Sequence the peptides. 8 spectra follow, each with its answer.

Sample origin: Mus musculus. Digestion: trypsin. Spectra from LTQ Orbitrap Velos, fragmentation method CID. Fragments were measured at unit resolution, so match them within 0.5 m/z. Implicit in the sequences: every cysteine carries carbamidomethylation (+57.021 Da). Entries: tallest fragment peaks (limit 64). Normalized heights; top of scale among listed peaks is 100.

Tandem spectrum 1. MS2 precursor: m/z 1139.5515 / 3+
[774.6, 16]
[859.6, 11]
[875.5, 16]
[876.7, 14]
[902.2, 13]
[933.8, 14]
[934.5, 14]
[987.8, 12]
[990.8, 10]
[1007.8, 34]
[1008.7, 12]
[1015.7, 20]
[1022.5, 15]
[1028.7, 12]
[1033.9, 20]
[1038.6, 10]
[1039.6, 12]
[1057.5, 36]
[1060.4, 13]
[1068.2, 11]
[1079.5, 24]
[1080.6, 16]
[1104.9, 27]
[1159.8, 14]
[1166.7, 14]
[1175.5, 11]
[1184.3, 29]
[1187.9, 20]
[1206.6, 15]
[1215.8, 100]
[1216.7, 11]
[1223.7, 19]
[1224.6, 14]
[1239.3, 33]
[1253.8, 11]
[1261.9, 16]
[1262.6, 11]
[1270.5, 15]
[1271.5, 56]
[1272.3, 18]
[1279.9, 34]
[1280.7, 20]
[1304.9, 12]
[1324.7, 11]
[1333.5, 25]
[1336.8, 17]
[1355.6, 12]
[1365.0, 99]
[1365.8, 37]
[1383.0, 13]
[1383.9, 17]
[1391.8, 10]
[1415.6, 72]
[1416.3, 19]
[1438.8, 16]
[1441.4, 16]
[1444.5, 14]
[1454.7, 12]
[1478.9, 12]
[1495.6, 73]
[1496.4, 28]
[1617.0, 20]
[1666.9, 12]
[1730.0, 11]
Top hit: LADQCTGLQGFLVFHSFGGGTGSGFTSLLM(+15.99)ER(+10.01)
How sure: confident
Peak assignments:
[774.6, 16] (?)
[859.6, 11] (?)
[875.5, 16] (y(7))
[876.7, 14] (?)
[902.2, 13] (?)
[933.8, 14] (y(18)^2)
[934.5, 14] (?)
[987.8, 12] (?)
[990.8, 10] (?)
[1007.8, 34] (y(19)^2)
[1008.7, 12] (?)
[1015.7, 20] (?)
[1022.5, 15] (y(8))
[1028.7, 12] (?)
[1033.9, 20] (?)
[1038.6, 10] (?)
[1039.6, 12] (?)
[1057.5, 36] (y(20)^2)
[1060.4, 13] (?)
[1068.2, 11] (?)
[1079.5, 24] (y(9))
[1080.6, 16] (y(9) isotope)
[1104.9, 27] (?)
[1159.8, 14] (?)
[1166.7, 14] (y(10))
[1175.5, 11] (?)
[1184.3, 29] (?)
[1187.9, 20] (?)
[1206.6, 15] (y(11)-NH3 or y(23)-H2O^2)
[1215.8, 100] (y(23)^2)
[1216.7, 11] (?)
[1223.7, 19] (y(11))
[1224.6, 14] (y(11) isotope)
[1239.3, 33] (?)
[1253.8, 11] (?)
[1261.9, 16] (?)
[1262.6, 11] (?)
[1270.5, 15] (?)
[1271.5, 56] (b(25)^2)
[1272.3, 18] (?)
[1279.9, 34] (y(24)^2)
[1280.7, 20] (?)
[1304.9, 12] (?)
[1324.7, 11] (y(12))
[1333.5, 25] (?)
[1336.8, 17] (?)
[1355.6, 12] (?)
[1365.0, 99] (y(26)^2)
[1365.8, 37] (?)
[1383.0, 13] (?)
[1383.9, 17] (?)
[1391.8, 10] (?)
[1415.6, 72] (y(27)^2)
[1416.3, 19] (?)
[1438.8, 16] (y(14))
[1441.4, 16] (?)
[1444.5, 14] (?)
[1454.7, 12] (?)
[1478.9, 12] (b(29)^2)
[1495.6, 73] (y(15))
[1496.4, 28] (?)
[1617.0, 20] (y(30)^2 or b(31)^2)
[1666.9, 12] (?)
[1730.0, 11] (?)

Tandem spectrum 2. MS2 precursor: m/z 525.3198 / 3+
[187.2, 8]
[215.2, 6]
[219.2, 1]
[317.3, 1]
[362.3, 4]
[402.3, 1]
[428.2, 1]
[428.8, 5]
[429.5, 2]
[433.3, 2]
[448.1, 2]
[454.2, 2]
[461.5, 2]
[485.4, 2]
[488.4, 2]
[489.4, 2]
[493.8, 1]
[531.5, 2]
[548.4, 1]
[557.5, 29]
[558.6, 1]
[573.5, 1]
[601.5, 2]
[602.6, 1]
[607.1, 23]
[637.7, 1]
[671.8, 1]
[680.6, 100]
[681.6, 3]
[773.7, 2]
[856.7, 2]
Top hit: TLFVSGLPLDIK(+8.01)PR(+10.01)
How sure: confident
Peak assignments:
[187.2, 8] (a(2))
[215.2, 6] (b(2))
[219.2, 1] (?)
[317.3, 1] (?)
[362.3, 4] (b(3))
[402.3, 1] (?)
[428.2, 1] (?)
[428.8, 5] (y(7)^2)
[429.5, 2] (?)
[433.3, 2] (?)
[448.1, 2] (?)
[454.2, 2] (?)
[461.5, 2] (?)
[485.4, 2] (y(8)^2)
[488.4, 2] (?)
[489.4, 2] (?)
[493.8, 1] (?)
[531.5, 2] (y(4))
[548.4, 1] (?)
[557.5, 29] (y(10)^2)
[558.6, 1] (?)
[573.5, 1] (?)
[601.5, 2] (?)
[602.6, 1] (?)
[607.1, 23] (y(11)^2)
[637.7, 1] (?)
[671.8, 1] (?)
[680.6, 100] (y(12)^2)
[681.6, 3] (?)
[773.7, 2] (?)
[856.7, 2] (?)

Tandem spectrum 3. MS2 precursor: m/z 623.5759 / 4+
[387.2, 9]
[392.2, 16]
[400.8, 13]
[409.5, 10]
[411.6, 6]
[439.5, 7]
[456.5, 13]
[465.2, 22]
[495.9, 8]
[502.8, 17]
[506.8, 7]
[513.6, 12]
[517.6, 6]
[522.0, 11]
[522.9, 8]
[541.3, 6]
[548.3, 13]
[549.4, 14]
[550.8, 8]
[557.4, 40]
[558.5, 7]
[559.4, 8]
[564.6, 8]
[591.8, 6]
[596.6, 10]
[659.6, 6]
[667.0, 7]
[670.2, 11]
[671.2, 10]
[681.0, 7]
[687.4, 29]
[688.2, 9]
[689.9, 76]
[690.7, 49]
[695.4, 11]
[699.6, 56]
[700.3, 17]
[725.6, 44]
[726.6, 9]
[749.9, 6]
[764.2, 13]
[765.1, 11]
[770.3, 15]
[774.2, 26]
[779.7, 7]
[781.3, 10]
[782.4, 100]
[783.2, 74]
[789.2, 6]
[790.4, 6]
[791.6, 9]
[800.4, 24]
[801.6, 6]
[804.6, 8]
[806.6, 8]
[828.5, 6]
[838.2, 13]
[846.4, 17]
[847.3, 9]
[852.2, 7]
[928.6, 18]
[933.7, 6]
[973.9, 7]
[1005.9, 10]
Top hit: SNAHYNLQNAFNLAEQHLGLTK(+8.01)
How sure: confident
Peak assignments:
[387.2, 9] (?)
[392.2, 16] (b(4)-H2O)
[400.8, 13] (b(7)^2)
[409.5, 10] (?)
[411.6, 6] (?)
[439.5, 7] (?)
[456.5, 13] (?)
[465.2, 22] (?)
[495.9, 8] (?)
[502.8, 17] (?)
[506.8, 7] (?)
[513.6, 12] (?)
[517.6, 6] (?)
[522.0, 11] (b(9)^2)
[522.9, 8] (?)
[541.3, 6] (?)
[548.3, 13] (?)
[549.4, 14] (?)
[550.8, 8] (?)
[557.4, 40] (b(10)^2)
[558.5, 7] (?)
[559.4, 8] (?)
[564.6, 8] (?)
[591.8, 6] (?)
[596.6, 10] (?)
[659.6, 6] (?)
[667.0, 7] (?)
[670.2, 11] (?)
[671.2, 10] (?)
[681.0, 7] (?)
[687.4, 29] (b(6))
[688.2, 9] (?)
[689.9, 76] (y(12)^2)
[690.7, 49] (?)
[695.4, 11] (?)
[699.6, 56] (?)
[700.3, 17] (?)
[725.6, 44] (y(13)^2)
[726.6, 9] (?)
[749.9, 6] (?)
[764.2, 13] (?)
[765.1, 11] (?)
[770.3, 15] (?)
[774.2, 26] (?)
[779.7, 7] (?)
[781.3, 10] (?)
[782.4, 100] (y(14)^2 or b(7)-H2O)
[783.2, 74] (?)
[789.2, 6] (?)
[790.4, 6] (?)
[791.6, 9] (?)
[800.4, 24] (b(7))
[801.6, 6] (b(7) isotope)
[804.6, 8] (y(7))
[806.6, 8] (?)
[828.5, 6] (?)
[838.2, 13] (?)
[846.4, 17] (y(15)^2)
[847.3, 9] (?)
[852.2, 7] (?)
[928.6, 18] (b(8))
[933.7, 6] (y(8))
[973.9, 7] (?)
[1005.9, 10] (?)

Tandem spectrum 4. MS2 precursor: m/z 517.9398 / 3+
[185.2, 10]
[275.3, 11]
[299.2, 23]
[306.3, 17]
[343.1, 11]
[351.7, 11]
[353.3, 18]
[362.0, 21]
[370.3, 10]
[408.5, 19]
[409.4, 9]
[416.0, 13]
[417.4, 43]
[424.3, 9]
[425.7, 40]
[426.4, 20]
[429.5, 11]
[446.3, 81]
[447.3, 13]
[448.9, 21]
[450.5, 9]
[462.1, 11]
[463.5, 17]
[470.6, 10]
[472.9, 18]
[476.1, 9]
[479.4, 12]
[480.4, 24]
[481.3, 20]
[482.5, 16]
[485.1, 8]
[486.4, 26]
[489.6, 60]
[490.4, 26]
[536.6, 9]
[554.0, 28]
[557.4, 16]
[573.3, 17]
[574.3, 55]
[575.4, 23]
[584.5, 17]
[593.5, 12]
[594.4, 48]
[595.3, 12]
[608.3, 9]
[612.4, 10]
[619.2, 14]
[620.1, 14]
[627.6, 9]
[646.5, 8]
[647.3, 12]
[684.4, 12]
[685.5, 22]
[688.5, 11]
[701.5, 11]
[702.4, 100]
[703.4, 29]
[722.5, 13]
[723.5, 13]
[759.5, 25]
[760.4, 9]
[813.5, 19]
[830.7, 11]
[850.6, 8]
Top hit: LR(+10.01)EANQQQQFNR(+10.01)
How sure: confident
Peak assignments:
[185.2, 10] (y(1))
[275.3, 11] (?)
[299.2, 23] (y(2))
[306.3, 17] (?)
[343.1, 11] (?)
[351.7, 11] (?)
[353.3, 18] (?)
[362.0, 21] (b(6)^2)
[370.3, 10] (?)
[408.5, 19] (?)
[409.4, 9] (?)
[416.0, 13] (y(6)^2)
[417.4, 43] (?)
[424.3, 9] (?)
[425.7, 40] (b(7)^2)
[426.4, 20] (?)
[429.5, 11] (?)
[446.3, 81] (y(3))
[447.3, 13] (y(3) isotope)
[448.9, 21] (?)
[450.5, 9] (?)
[462.1, 11] (?)
[463.5, 17] (?)
[470.6, 10] (?)
[472.9, 18] (?)
[476.1, 9] (?)
[479.4, 12] (?)
[480.4, 24] (?)
[481.3, 20] (?)
[482.5, 16] (?)
[485.1, 8] (?)
[486.4, 26] (?)
[489.6, 60] (b(8)^2)
[490.4, 26] (?)
[536.6, 9] (?)
[554.0, 28] (b(9)^2)
[557.4, 16] (?)
[573.3, 17] (?)
[574.3, 55] (y(4))
[575.4, 23] (y(4) isotope)
[584.5, 17] (?)
[593.5, 12] (?)
[594.4, 48] (b(5))
[595.3, 12] (b(5) isotope)
[608.3, 9] (?)
[612.4, 10] (?)
[619.2, 14] (?)
[620.1, 14] (?)
[627.6, 9] (?)
[646.5, 8] (?)
[647.3, 12] (?)
[684.4, 12] (b(11)^2 or y(5)-H2O)
[685.5, 22] (?)
[688.5, 11] (?)
[701.5, 11] (?)
[702.4, 100] (y(5))
[703.4, 29] (y(5) isotope)
[722.5, 13] (b(6))
[723.5, 13] (?)
[759.5, 25] (?)
[760.4, 9] (?)
[813.5, 19] (?)
[830.7, 11] (?)
[850.6, 8] (?)

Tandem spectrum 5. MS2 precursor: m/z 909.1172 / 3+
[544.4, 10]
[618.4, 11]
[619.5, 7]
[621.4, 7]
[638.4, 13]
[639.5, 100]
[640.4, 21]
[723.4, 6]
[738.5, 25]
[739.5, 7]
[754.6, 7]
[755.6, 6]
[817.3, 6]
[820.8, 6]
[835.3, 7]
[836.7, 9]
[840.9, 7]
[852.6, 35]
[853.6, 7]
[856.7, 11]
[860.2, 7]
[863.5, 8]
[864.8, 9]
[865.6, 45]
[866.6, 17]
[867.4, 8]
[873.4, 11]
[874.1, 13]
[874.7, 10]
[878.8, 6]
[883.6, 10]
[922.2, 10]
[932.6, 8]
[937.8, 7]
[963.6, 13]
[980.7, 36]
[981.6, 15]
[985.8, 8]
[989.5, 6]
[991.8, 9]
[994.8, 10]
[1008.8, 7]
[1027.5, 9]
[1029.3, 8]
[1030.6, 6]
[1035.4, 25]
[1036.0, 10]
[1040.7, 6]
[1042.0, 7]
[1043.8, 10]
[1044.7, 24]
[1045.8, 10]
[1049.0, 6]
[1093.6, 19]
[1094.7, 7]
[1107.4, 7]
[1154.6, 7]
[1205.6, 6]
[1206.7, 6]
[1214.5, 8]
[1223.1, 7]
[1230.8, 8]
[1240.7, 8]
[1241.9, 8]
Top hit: EK(+8.01)PYFPIPEDCTFIQNVPLEDR(+10.01)
How sure: fairly confident
Peak assignments:
[544.4, 10] (?)
[618.4, 11] (?)
[619.5, 7] (?)
[621.4, 7] (?)
[638.4, 13] (?)
[639.5, 100] (y(5))
[640.4, 21] (y(5) isotope)
[723.4, 6] (?)
[738.5, 25] (y(6))
[739.5, 7] (y(6) isotope)
[754.6, 7] (?)
[755.6, 6] (?)
[817.3, 6] (?)
[820.8, 6] (?)
[835.3, 7] (?)
[836.7, 9] (?)
[840.9, 7] (?)
[852.6, 35] (y(7))
[853.6, 7] (y(7) isotope)
[856.7, 11] (?)
[860.2, 7] (?)
[863.5, 8] (?)
[864.8, 9] (?)
[865.6, 45] (b(7)-H2O)
[866.6, 17] (?)
[867.4, 8] (?)
[873.4, 11] (y(14)^2 or b(14)^2)
[874.1, 13] (?)
[874.7, 10] (?)
[878.8, 6] (?)
[883.6, 10] (b(7))
[922.2, 10] (y(15)^2)
[932.6, 8] (?)
[937.8, 7] (?)
[963.6, 13] (b(8)-NH3 or y(8)-NH3)
[980.7, 36] (b(8) or y(8))
[981.6, 15] (?)
[985.8, 8] (b(16)-H2O^2)
[989.5, 6] (?)
[991.8, 9] (?)
[994.8, 10] (b(16)^2)
[1008.8, 7] (?)
[1027.5, 9] (y(17)^2)
[1029.3, 8] (?)
[1030.6, 6] (?)
[1035.4, 25] (?)
[1036.0, 10] (?)
[1040.7, 6] (?)
[1042.0, 7] (?)
[1043.8, 10] (?)
[1044.7, 24] (?)
[1045.8, 10] (?)
[1049.0, 6] (?)
[1093.6, 19] (y(9))
[1094.7, 7] (y(9) isotope)
[1107.4, 7] (?)
[1154.6, 7] (?)
[1205.6, 6] (?)
[1206.7, 6] (?)
[1214.5, 8] (?)
[1223.1, 7] (?)
[1230.8, 8] (y(20)^2)
[1240.7, 8] (y(10))
[1241.9, 8] (y(10) isotope)

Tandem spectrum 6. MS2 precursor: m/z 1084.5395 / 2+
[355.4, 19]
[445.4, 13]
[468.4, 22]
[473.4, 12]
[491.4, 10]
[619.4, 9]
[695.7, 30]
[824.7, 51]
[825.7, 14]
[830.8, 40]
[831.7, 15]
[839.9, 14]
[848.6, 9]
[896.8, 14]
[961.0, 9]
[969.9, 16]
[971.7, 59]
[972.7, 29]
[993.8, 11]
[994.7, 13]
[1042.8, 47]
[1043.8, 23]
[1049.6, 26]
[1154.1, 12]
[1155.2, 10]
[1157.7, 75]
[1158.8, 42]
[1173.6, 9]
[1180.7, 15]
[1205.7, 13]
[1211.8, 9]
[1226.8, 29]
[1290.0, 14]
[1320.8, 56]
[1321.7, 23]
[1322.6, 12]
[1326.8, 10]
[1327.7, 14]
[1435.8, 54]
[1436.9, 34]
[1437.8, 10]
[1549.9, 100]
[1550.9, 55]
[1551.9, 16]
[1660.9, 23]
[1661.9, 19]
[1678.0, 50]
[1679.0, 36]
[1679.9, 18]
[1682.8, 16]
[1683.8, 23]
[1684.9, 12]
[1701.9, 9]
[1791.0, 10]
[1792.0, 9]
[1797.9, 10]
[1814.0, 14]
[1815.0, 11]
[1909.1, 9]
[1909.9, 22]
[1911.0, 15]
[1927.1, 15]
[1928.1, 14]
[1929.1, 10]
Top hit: ETFIQNDYDAFENLLISK(+8.01)
How sure: confident
Peak assignments:
[355.4, 19] (y(3))
[445.4, 13] (?)
[468.4, 22] (y(4))
[473.4, 12] (b(4)-H2O)
[491.4, 10] (b(4))
[619.4, 9] (b(5))
[695.7, 30] (y(6))
[824.7, 51] (y(7))
[825.7, 14] (y(7) isotope)
[830.8, 40] (y(14)-H2O^2)
[831.7, 15] (?)
[839.9, 14] (?)
[848.6, 9] (b(7))
[896.8, 14] (?)
[961.0, 9] (?)
[969.9, 16] (?)
[971.7, 59] (y(8))
[972.7, 29] (y(8) isotope)
[993.8, 11] (?)
[994.7, 13] (?)
[1042.8, 47] (y(9))
[1043.8, 23] (y(9) isotope)
[1049.6, 26] (?)
[1154.1, 12] (?)
[1155.2, 10] (?)
[1157.7, 75] (y(10))
[1158.8, 42] (y(10) isotope)
[1173.6, 9] (?)
[1180.7, 15] (b(10)-NH3)
[1205.7, 13] (?)
[1211.8, 9] (?)
[1226.8, 29] (?)
[1290.0, 14] (?)
[1320.8, 56] (y(11))
[1321.7, 23] (y(11) isotope)
[1322.6, 12] (?)
[1326.8, 10] (?)
[1327.7, 14] (b(11)-NH3)
[1435.8, 54] (y(12))
[1436.9, 34] (y(12) isotope)
[1437.8, 10] (?)
[1549.9, 100] (y(13))
[1550.9, 55] (y(13) isotope)
[1551.9, 16] (?)
[1660.9, 23] (y(14)-NH3)
[1661.9, 19] (y(14)-NH3 isotope)
[1678.0, 50] (y(14))
[1679.0, 36] (y(14) isotope)
[1679.9, 18] (?)
[1682.8, 16] (b(14)-H2O)
[1683.8, 23] (b(14)-NH3)
[1684.9, 12] (b(14)-NH3 isotope)
[1701.9, 9] (?)
[1791.0, 10] (y(15))
[1792.0, 9] (y(15) isotope)
[1797.9, 10] (?)
[1814.0, 14] (b(15))
[1815.0, 11] (b(15) isotope)
[1909.1, 9] (b(16)-H2O)
[1909.9, 22] (b(16)-NH3)
[1911.0, 15] (b(16)-NH3 isotope)
[1927.1, 15] (b(16))
[1928.1, 14] (b(16) isotope)
[1929.1, 10] (?)

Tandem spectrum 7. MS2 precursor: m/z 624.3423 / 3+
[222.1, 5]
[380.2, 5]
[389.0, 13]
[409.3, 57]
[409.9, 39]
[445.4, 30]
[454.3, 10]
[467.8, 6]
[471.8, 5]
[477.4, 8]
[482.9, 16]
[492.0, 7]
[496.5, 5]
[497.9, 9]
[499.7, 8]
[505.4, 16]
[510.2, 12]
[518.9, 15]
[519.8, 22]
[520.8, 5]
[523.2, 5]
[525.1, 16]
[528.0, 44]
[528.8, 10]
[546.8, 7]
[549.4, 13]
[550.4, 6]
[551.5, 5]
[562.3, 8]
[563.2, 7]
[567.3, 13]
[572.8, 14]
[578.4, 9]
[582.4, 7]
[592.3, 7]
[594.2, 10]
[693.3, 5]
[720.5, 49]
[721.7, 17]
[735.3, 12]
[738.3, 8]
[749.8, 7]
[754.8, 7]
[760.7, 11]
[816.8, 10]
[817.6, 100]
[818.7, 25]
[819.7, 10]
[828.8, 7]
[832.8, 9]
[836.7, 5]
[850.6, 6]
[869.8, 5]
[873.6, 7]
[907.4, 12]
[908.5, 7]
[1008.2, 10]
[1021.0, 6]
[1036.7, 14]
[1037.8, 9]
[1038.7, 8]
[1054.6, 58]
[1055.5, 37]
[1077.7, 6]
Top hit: TPSQHNELFPPINQIK(+8.01)
How sure: confident
Peak assignments:
[222.1, 5] (?)
[380.2, 5] (?)
[389.0, 13] (?)
[409.3, 57] (y(7)^2)
[409.9, 39] (?)
[445.4, 30] (b(8)-H2O^2)
[454.3, 10] (b(8)^2)
[467.8, 6] (?)
[471.8, 5] (?)
[477.4, 8] (?)
[482.9, 16] (y(8)^2)
[492.0, 7] (?)
[496.5, 5] (?)
[497.9, 9] (?)
[499.7, 8] (?)
[505.4, 16] (?)
[510.2, 12] (y(4))
[518.9, 15] (b(9)-H2O^2)
[519.8, 22] (?)
[520.8, 5] (?)
[523.2, 5] (?)
[525.1, 16] (?)
[528.0, 44] (b(9)^2)
[528.8, 10] (?)
[546.8, 7] (?)
[549.4, 13] (?)
[550.4, 6] (?)
[551.5, 5] (?)
[562.3, 8] (?)
[563.2, 7] (?)
[567.3, 13] (b(10)-H2O^2)
[572.8, 14] (?)
[578.4, 9] (?)
[582.4, 7] (?)
[592.3, 7] (?)
[594.2, 10] (?)
[693.3, 5] (?)
[720.5, 49] (y(6))
[721.7, 17] (y(6) isotope)
[735.3, 12] (?)
[738.3, 8] (?)
[749.8, 7] (?)
[754.8, 7] (?)
[760.7, 11] (?)
[816.8, 10] (?)
[817.6, 100] (y(7))
[818.7, 25] (y(7) isotope)
[819.7, 10] (?)
[828.8, 7] (?)
[832.8, 9] (?)
[836.7, 5] (?)
[850.6, 6] (?)
[869.8, 5] (?)
[873.6, 7] (?)
[907.4, 12] (b(8))
[908.5, 7] (b(8) isotope)
[1008.2, 10] (?)
[1021.0, 6] (?)
[1036.7, 14] (?)
[1037.8, 9] (?)
[1038.7, 8] (?)
[1054.6, 58] (b(9))
[1055.5, 37] (b(9) isotope)
[1077.7, 6] (y(9))

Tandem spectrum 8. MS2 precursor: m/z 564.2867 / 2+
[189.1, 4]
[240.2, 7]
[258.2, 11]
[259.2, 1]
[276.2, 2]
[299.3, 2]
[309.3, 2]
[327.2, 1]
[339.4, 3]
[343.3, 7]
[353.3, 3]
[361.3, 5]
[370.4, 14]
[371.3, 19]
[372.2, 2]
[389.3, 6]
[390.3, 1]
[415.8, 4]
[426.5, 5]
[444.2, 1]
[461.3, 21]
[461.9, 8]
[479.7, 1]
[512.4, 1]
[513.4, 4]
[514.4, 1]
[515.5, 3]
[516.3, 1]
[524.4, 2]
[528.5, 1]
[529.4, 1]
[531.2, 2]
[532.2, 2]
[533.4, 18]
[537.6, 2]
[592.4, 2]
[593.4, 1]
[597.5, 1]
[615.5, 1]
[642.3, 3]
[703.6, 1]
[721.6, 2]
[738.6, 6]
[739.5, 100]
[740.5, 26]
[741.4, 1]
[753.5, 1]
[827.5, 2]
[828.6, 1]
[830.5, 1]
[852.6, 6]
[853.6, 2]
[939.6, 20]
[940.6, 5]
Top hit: TSSLPESSPSK(+8.01)
How sure: confident
Peak assignments:
[189.1, 4] (b(2))
[240.2, 7] (?)
[258.2, 11] (b(3)-H2O)
[259.2, 1] (?)
[276.2, 2] (b(3))
[299.3, 2] (?)
[309.3, 2] (?)
[327.2, 1] (?)
[339.4, 3] (y(3))
[343.3, 7] (?)
[353.3, 3] (?)
[361.3, 5] (a(4))
[370.4, 14] (y(7)^2)
[371.3, 19] (b(4)-H2O)
[372.2, 2] (?)
[389.3, 6] (b(4))
[390.3, 1] (b(4) isotope)
[415.8, 4] (?)
[426.5, 5] (y(4))
[444.2, 1] (?)
[461.3, 21] (y(9)-H2O^2)
[461.9, 8] (?)
[479.7, 1] (?)
[512.4, 1] (?)
[513.4, 4] (y(5))
[514.4, 1] (y(5) isotope)
[515.5, 3] (?)
[516.3, 1] (?)
[524.4, 2] (?)
[528.5, 1] (?)
[529.4, 1] (?)
[531.2, 2] (?)
[532.2, 2] (?)
[533.4, 18] (?)
[537.6, 2] (?)
[592.4, 2] (?)
[593.4, 1] (?)
[597.5, 1] (?)
[615.5, 1] (?)
[642.3, 3] (y(6))
[703.6, 1] (?)
[721.6, 2] (?)
[738.6, 6] (?)
[739.5, 100] (y(7))
[740.5, 26] (y(7) isotope)
[741.4, 1] (?)
[753.5, 1] (?)
[827.5, 2] (?)
[828.6, 1] (?)
[830.5, 1] (?)
[852.6, 6] (y(8))
[853.6, 2] (y(8) isotope)
[939.6, 20] (y(9))
[940.6, 5] (y(9) isotope)